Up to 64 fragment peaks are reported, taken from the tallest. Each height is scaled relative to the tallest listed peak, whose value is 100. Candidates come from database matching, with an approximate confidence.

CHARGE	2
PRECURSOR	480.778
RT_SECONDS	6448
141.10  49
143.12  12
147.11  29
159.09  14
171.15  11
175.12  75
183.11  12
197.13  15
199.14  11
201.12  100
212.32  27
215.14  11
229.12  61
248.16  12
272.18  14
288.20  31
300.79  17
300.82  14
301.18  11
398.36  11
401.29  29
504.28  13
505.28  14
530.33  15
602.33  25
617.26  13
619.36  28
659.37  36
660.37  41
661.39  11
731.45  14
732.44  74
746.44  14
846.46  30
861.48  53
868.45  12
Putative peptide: VEIW[+31.9898]LIR (90%)
Calculated mass: 959.5440 Da
Explained intensity: 51%
Cleavages seen: 6 of 6
Peak assignments: {"y1": 175.12, "y2": 288.20, "y3": 401.29, "y4": 619.36, "y5": 732.44, "y6": 861.48, "b2": 229.12, "y4-NH3": 602.33, "a2": 201.12, "imm(W)": 159.09}

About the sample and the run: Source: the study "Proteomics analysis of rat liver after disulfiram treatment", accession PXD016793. The sample was taken from Rattus norvegicus. The proteins had been digested by trypsin. Acquisition details: instrument Q Exactive, fragmentation HCD.